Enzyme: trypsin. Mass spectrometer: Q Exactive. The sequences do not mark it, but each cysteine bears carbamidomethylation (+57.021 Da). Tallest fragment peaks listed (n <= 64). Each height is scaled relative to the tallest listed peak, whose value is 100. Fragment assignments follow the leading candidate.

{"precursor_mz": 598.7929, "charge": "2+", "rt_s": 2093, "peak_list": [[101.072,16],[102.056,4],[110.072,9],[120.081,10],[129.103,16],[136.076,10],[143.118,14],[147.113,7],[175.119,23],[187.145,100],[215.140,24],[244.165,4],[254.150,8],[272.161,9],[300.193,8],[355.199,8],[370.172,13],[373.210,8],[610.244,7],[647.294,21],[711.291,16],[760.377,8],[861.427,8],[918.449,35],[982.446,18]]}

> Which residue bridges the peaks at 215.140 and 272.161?
Peak-to-peak difference 57.021; matches glycine (G), residue mass 57.021.

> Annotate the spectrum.
187.145 (a2); 918.449 (y8-CH4SO); 215.140 (b2); 175.119 (y1); 647.294 (y5-CH4SO); 982.446 (y8); 101.072 (Q immonium); 711.291 (y5); 272.161 (b3); 254.150 (b3-H2O); 373.210 (b4); 861.427 (y7-CH4SO); 760.377 (y6-CH4SO); 355.199 (b4-H2O); 610.244 (y4); 244.165 (a3)

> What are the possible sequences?
TLGTITM[Oxidation]QCR
ID confidence: 0.99